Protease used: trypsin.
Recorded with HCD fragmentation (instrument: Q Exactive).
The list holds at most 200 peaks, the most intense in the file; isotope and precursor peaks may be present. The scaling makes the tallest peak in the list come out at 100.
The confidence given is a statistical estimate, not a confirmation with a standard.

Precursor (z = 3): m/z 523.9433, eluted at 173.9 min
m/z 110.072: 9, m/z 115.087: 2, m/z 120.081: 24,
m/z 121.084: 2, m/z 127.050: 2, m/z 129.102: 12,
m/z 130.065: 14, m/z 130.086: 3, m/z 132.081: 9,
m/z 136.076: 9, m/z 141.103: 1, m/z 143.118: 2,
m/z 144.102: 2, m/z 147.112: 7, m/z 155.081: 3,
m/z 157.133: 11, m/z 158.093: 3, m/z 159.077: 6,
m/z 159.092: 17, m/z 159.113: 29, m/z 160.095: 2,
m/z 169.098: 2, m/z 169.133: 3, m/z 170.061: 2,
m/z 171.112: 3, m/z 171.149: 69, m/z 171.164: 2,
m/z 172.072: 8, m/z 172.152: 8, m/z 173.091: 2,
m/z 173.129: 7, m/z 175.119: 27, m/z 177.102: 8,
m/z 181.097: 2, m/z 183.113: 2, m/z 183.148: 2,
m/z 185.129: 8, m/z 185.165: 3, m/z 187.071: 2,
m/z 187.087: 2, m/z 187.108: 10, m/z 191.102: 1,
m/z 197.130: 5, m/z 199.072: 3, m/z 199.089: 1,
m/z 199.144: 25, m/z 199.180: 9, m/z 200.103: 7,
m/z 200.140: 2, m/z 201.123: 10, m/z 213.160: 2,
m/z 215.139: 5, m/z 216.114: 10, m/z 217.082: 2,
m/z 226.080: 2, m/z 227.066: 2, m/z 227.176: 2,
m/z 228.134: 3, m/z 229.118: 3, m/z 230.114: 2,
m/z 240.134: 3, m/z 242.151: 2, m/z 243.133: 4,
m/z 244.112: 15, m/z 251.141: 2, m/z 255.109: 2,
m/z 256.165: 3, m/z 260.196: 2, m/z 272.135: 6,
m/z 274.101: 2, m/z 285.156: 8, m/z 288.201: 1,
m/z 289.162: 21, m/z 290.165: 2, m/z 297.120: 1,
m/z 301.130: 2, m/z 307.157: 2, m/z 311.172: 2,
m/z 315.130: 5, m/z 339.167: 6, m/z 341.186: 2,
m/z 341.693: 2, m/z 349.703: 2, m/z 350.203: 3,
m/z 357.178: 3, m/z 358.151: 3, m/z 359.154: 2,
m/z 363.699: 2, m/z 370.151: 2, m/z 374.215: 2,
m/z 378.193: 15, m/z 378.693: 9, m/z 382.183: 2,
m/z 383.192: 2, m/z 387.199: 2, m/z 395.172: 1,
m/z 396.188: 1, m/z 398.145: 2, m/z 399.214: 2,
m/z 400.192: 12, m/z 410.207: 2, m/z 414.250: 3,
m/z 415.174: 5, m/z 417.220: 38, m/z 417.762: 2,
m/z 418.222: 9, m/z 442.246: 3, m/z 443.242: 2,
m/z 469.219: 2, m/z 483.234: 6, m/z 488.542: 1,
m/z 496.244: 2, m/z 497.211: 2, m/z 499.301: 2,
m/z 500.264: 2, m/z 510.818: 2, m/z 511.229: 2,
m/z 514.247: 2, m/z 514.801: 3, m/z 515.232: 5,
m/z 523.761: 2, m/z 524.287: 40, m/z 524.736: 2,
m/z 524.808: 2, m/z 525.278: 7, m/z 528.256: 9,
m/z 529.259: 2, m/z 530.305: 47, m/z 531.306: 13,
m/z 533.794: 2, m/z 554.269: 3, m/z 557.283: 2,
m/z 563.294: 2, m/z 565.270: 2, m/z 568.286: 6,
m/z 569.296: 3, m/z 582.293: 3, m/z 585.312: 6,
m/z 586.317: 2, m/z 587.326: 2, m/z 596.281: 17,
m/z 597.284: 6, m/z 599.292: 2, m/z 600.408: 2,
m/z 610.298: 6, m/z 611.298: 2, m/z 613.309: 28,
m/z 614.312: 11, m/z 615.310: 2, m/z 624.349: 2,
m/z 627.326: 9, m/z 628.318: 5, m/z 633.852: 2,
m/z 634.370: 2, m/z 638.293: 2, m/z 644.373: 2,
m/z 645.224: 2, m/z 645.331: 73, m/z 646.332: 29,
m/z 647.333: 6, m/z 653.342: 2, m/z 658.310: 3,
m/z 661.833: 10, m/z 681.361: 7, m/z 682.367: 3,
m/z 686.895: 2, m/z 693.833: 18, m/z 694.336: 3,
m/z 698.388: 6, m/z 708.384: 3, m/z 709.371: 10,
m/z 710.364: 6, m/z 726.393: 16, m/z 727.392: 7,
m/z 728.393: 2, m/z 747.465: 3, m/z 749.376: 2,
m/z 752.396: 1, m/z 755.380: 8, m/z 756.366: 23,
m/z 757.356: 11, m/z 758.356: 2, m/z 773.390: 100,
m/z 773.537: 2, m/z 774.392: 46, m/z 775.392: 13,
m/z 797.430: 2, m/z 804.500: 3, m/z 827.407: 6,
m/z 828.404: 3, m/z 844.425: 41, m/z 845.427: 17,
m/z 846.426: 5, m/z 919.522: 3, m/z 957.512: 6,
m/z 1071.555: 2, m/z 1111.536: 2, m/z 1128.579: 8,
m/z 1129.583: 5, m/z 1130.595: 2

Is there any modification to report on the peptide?
No modification to report.

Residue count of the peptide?
Its length is 14 residues.

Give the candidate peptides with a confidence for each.
VVGWGNLAQDLQNR (99%)

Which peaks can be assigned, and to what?
int LA-CO 157.133, y1-NH3 158.093, immonium W 159.092, immonium W 13C 160.095, a2 171.149, int GN 172.072, a2 13C 172.152, y1 175.119, int LA 185.129, b2 199.144, int AQ 200.103, int NL-CO 200.140, int DL-CO 201.123, int GW-CO 216.114, int NL 228.134, int DL 229.118, int LQ 242.151, int GW 244.112, b3 256.165, y2-NH3 272.135, int GNL 285.156, y2 289.162, y2 13C 290.165, int GWG 301.130, int AQD 315.130, int QDL 357.178, int WGN 358.151, y6-H2O++ 378.193, y6-H2O++ 13C 378.693, y6++ 387.199, y3-H2O 399.214, y3-NH3 400.192, a4 414.250, int GWGN 415.174, y3 417.220, y3 13C 418.222, b4 442.246, b4 13C 443.242, y4 530.305, y4 13C 531.306, a6 585.312, a6 13C 586.317, b6-NH3 596.281, b6-NH3 13C 597.284, b6 613.309, b6 13C 614.312, b6 13C2 615.310, y5-H2O 627.326, y5-H2O 13C 628.318, y5 645.331, y5 13C 646.332, y5 13C2 647.333, b7-H2O 708.384, b7-NH3 709.371, b7-NH3 13C 710.364, b7 726.393, b7 13C 727.392, b7 13C2 728.393, y6-H2O 755.380, y6-NH3 756.366, y6 773.390, y6 13C 774.392, y6 13C2 775.392, b8 797.430, y7-NH3 827.407, y7-NH3 13C 828.404, y7 844.425, y7 13C 845.427, y7 13C2 846.426, y8 957.512, y9 1071.555, y10 1128.579, y10 13C 1129.583, y10 13C2 1130.595